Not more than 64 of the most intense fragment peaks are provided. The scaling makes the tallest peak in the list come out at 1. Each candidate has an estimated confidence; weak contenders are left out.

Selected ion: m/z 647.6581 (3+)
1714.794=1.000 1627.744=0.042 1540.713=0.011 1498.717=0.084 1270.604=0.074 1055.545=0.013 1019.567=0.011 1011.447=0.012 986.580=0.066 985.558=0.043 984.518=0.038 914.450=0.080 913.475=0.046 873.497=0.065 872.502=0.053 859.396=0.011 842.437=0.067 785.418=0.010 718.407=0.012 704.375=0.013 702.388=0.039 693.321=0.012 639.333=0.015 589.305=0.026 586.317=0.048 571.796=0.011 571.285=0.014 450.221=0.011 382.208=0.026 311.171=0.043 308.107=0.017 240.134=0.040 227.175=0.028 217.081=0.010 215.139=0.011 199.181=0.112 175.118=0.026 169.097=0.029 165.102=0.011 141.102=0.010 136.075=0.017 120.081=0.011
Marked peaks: y1 175.118, y6 2+ 450.221, y8 2+ 571.285, y9 1270.604, y10 2+ 693.321, y11 1498.717, y12 1627.744, y13 1714.794, b2 227.175, y7-NH3 1011.447, a2 199.181, int. SE 217.081, imm. F 120.081, imm. Y 136.075
Potential peptides:
- IISELDELEREEFYR [very strong]
Molecular formula: C86H133N21O30
Explained intensity: 63%
Termini: one end was not made by the enzyme

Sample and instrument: The study covers Spodoptera frugiperda and Trichoplusia ni. Sample conditions: strain: High Five; material: cells; extract: tryptic peptides, high pH reversed-phase prefractionated; method: MaxQuant Andromeda peak list, HCD FTMS. Protease for the digest: trypsin. Processing: isotope clusters collapsed and converted to charge 1; other peaks left as measured.